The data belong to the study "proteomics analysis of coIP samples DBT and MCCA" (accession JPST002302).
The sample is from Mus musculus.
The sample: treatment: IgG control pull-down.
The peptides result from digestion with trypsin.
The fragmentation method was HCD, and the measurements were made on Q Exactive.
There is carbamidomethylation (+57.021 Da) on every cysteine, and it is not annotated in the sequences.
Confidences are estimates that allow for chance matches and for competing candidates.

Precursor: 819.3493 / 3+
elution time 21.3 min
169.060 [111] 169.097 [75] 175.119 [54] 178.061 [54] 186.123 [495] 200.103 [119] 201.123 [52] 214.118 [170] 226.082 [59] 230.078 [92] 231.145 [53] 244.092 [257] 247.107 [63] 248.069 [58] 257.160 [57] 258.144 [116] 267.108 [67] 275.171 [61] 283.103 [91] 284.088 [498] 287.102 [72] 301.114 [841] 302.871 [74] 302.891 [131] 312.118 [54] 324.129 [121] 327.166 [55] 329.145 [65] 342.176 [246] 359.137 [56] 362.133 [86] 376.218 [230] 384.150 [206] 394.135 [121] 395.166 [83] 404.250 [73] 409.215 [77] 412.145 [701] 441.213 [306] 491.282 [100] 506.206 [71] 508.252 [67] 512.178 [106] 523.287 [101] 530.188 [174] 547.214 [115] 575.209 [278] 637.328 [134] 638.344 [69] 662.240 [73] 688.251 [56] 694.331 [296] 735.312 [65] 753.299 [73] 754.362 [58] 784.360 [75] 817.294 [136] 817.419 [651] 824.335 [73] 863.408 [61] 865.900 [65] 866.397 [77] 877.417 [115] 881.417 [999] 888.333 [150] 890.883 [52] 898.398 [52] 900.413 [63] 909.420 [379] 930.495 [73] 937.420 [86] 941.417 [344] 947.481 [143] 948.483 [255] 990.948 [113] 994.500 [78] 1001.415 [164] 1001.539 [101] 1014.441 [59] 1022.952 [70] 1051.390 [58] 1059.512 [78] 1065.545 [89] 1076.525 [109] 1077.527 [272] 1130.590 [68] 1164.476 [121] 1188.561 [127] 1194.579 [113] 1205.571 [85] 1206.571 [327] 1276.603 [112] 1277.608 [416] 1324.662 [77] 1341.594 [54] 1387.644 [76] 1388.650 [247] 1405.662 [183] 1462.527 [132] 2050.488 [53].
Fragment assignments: y2 at 275.17, y3 at 376.22, y4 at 523.29, y5 at 637.33, y6 at 784.36, y7 at 881.42, y7++ at 441.21, y8 at 994.50, y9 at 1065.55, y10 at 1194.58, y12 at 1388.65, y16++ at 941.42, y17++ at 1022.95, b2 at 169.06, b3 at 284.09, b4 at 412.15, b5 at 575.21, b6 at 662.24, b13 at 1462.53, y2-H2O at 257.16, y2-NH3 at 258.14, y7-CH4SO at 817.42, y7-H2O at 863.41, y7-CH4SO++ at 409.22, y9-CH4SO at 1001.54, y12-CH4SO at 1324.66, y16-CH4SO++ at 909.42, y17-CH4SO++ at 990.95, y17-NH3++ at 1014.44, b4-H2O at 394.14, a4 at 384.15, a5 at 547.21, int. GDQ at 301.11, int. GHE at 324.13, int. PM(+15.99)N at 359.14, int. GHEA at 395.17, int. PM(+15.99)NF at 506.21, int. PM(+15.99)NFTQ at 735.31
Best hit: (-17.03)-QGDQYSCM(+15.99)VGHEALPM(+15.99)NFTQK (secure, 99%)
Calculated mass: 2455.0243 Da
Error: +0.7 ppm
Matched intensity: 52%
Bonds covered: 15 of 20
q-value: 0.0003
Neutral mass: 2455.026 Da